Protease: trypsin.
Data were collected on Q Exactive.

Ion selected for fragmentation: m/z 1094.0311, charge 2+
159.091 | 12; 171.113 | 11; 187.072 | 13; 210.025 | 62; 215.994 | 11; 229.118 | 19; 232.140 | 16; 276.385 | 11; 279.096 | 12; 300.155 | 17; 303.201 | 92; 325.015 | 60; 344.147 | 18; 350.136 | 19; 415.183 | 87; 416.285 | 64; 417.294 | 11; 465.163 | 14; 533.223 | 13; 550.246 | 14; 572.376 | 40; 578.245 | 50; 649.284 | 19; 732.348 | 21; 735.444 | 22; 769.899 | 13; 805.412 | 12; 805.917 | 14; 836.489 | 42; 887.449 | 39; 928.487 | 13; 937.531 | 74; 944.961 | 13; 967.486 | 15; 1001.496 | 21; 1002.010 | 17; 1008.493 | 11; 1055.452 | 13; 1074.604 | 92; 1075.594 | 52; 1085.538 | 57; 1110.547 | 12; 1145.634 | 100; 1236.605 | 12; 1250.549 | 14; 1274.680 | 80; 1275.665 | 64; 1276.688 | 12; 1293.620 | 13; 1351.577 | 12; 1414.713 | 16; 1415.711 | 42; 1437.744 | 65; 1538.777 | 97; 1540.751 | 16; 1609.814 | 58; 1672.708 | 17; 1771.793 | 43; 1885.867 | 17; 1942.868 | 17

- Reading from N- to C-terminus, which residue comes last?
  Residue: lysine (K).

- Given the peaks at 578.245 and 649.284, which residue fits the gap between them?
  That is a gap of 71.039, so it matches alanine (A) (residue mass 71.037).

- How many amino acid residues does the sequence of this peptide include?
  A total of 20 residues.

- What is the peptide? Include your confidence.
  ADIDYATYEAHTTYGVIGVK
Confidence: 99%

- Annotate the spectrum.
  171.113 = int(IG), 187.072 = b2, 229.118 = int(DI), 279.096 = int(DY), 300.155 = b3, 303.201 = y3, 344.147 = int(DID), 350.136 = int(DYA), 415.183 = b4, 416.285 = y4, 572.376 = y6, 578.245 = b5, 649.284 = b6, 735.444 = y7, 769.899 = y14^2, 805.412 = y15^2, 805.917 = y15^2 iso1, 836.489 = y8, 937.531 = y9, 1074.604 = y10, 1085.538 = p-NH3^2, 1145.634 = y11, 1250.549 = b11, 1274.680 = y12, 1351.577 = b12, 1437.744 = y13, 1538.777 = y14, 1609.814 = y15, 1672.708 = b15, 1771.793 = b16